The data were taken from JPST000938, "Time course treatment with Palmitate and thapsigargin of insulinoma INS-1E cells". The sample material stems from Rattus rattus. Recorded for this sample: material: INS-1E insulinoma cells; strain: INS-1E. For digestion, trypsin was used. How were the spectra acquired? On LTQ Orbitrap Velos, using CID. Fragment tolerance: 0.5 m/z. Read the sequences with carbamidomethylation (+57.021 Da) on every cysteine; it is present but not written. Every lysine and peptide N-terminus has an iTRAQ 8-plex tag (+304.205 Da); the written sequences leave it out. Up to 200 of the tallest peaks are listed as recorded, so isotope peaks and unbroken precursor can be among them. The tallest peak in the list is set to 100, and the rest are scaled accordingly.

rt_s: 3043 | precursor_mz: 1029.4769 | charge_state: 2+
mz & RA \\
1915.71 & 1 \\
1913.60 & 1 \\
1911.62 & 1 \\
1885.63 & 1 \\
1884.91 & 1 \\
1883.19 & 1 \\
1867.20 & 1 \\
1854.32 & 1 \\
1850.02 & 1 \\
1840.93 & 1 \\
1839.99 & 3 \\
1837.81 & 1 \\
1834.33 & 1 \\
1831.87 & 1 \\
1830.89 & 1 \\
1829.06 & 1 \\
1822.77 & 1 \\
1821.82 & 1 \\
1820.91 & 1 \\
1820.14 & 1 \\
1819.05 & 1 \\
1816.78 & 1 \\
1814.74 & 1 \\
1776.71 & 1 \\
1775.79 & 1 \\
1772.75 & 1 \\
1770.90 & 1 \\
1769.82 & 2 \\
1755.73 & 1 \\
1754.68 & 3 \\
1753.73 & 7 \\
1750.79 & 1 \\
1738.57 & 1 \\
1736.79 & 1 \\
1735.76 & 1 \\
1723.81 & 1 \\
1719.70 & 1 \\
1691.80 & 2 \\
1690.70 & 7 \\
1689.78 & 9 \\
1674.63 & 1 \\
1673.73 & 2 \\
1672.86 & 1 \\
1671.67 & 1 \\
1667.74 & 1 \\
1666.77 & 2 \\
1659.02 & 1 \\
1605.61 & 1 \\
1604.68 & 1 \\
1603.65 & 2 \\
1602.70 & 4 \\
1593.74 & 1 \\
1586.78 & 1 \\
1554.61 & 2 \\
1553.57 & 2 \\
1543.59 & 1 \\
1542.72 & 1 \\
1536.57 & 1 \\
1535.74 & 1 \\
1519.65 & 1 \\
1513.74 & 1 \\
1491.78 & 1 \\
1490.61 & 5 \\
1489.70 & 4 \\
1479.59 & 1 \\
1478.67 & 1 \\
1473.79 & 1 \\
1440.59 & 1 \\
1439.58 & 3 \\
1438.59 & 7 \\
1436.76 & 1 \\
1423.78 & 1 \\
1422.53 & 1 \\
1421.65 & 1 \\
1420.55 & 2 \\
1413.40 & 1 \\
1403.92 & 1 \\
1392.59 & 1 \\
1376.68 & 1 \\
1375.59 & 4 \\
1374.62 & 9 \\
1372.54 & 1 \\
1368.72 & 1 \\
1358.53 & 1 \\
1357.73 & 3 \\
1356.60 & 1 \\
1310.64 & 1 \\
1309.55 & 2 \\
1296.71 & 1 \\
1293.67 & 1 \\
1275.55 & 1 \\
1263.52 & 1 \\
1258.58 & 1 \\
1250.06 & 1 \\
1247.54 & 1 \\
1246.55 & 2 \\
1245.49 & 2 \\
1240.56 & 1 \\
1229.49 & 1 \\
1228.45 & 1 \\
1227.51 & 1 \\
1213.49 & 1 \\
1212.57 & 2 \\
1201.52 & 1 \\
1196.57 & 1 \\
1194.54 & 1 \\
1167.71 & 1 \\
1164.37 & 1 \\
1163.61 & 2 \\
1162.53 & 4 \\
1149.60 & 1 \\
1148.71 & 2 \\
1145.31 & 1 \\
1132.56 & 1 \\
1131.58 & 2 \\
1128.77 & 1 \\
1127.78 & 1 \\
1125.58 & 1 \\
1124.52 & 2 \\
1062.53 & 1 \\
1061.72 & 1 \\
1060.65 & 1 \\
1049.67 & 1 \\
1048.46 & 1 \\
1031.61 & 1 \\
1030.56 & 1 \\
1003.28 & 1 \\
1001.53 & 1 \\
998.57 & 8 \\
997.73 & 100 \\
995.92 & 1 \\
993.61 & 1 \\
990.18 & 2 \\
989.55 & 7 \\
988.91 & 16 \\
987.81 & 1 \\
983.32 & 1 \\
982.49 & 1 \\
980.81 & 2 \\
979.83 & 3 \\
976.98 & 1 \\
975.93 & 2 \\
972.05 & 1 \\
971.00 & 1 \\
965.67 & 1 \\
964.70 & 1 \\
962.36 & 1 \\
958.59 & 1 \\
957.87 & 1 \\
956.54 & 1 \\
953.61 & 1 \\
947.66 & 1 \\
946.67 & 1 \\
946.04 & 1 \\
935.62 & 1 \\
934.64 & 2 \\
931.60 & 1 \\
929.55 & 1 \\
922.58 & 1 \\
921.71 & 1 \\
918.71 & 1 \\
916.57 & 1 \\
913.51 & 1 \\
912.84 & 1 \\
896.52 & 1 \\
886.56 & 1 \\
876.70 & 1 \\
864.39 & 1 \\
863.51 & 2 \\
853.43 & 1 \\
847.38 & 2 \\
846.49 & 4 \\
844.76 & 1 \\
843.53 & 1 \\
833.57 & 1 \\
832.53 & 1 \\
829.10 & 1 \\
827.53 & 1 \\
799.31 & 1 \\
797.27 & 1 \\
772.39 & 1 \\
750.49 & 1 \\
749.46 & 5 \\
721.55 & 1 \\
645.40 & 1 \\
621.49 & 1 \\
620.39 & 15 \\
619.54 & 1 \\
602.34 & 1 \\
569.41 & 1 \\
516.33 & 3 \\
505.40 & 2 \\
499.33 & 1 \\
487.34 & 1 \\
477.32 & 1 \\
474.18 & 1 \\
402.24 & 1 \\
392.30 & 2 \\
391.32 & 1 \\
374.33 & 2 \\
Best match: SIDEM[Oxidation]NNAW[Dioxidation]ENLNR
P(correct): 90%
Could also be: nothing close
PTMs: oxidation on M5 and dioxidation on W9
Molecular formula: C77[13C]7H132N25[15N]O32S
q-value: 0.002
Protein: Microtubule-actin cross-linking factor 1 (Macf1, D3ZHV2)
Location: 4128-4141
Precursor neutral mass: 2056.939 Da
Marked peaks:
b3: 620.39
y11: 1438.59
b4: 749.46
y6-NH3: 846.49
y9: 1162.53
y4: 516.33
y11 isotope: 1439.58
y13: 1666.77
y10: 1309.55
y9 isotope: 1163.61
y6-NH3 isotope: 847.38
b3 isotope: 621.49
y10 isotope: 1310.64
y13 isotope: 1667.74
b4 isotope: 750.49